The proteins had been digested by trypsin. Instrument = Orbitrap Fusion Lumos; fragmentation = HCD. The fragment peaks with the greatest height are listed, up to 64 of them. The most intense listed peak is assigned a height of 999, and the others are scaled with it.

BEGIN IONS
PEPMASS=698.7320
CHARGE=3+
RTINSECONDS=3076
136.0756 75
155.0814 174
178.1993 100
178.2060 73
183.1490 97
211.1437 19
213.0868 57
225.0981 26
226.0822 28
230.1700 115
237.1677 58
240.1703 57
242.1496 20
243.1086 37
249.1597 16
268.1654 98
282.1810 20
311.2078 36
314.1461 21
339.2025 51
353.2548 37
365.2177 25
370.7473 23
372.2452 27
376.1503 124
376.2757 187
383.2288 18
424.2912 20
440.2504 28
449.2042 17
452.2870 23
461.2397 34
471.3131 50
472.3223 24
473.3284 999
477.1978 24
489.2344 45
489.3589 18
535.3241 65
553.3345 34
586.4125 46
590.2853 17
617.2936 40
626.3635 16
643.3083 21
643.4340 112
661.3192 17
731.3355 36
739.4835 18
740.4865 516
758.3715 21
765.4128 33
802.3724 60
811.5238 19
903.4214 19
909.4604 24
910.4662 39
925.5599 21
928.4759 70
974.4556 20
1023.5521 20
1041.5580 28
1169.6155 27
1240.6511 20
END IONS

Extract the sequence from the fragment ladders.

At charge 3+, a precursor m/z of 698.7320 gives a neutral mass of 2093.174 Da.

The y ladder begins at 19.018 (water plus a proton) and is read from the C-terminus:
y1 376.2757: +357.2579 = K(+229.16)
y2 473.3284: +97.0527 = P
y3 586.4125: +113.0841 = L/I
y4 643.4340: +57.0215 = G
y5 740.4865: +97.0525 = P
y6 811.5238: +71.0373 = A
y7 925.5599: +114.0361 = N
From: last y ion; to: whole peptide (MH+); difference: 1168.62 = a gap, left open

b ions read from the N-terminal end; the starting point is a proton (1.007):
b 268.1654: +267.1581 = a gap, left open
b 452.2870: +184.1216 = a gap that could be A + L/I
b 553.3345: +101.0475 = T
b 765.4128: +212.0783 = a gap that could be D + P
b 928.4759: +163.0631 = Y
b 1041.5580: +113.0821 = L/I
b 1169.6155: +128.0575 = Q

Together the steps give {267.1581}{184.1216}T{212.0783}YLQNAPGLPK[TMT6plex], with each open stretch written as its mass. I and L are not distinguished.

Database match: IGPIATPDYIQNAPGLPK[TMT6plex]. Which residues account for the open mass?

267.1581 = IGP (calculated 267.158)
184.1216 = IA (calculated 184.121)
212.0783 = PD (calculated 212.080)
Whole peptide: calculated 2093.172 Da, measured 2093.174.

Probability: 0.99
Interpreted peaks: 136.0756: Imm-Y; 155.0814: internal-GP; 183.1490: internal-PI-CO; 211.1437: internal-PI; 213.0868: internal-PD; 230.1700: intact tag; 237.1677: y2²⁺; 240.1703: a3; 242.1496: internal-IQ; 243.1086: internal-QN; 268.1654: b3; 282.1810: internal-PIA; 314.1461: internal-QNA; 339.2025: internal-GPIA; 365.2177: internal-PGLP; 370.7473: y5²⁺; 376.1503: internal-PDY; 376.2757: y1; 383.2288: internal-PIAT; 424.2912: a5; 452.2870: b5; 473.3284: y2; 477.1978: internal-TPDY; 489.2344: internal-PDYI; 535.3241: b6-H2O; 553.3345: b6; 586.4125: y3; 617.2936: internal-PDYIQ; 643.4340: y4; 731.3355: internal-PDYIQN; 740.4865: y5; 765.4128: b8; 811.5238: y6; 910.4662: b9-H2O; 925.5599: y7; 928.4759: b9; 1023.5521: b10-H2O; 1041.5580: b10; 1169.6155: b11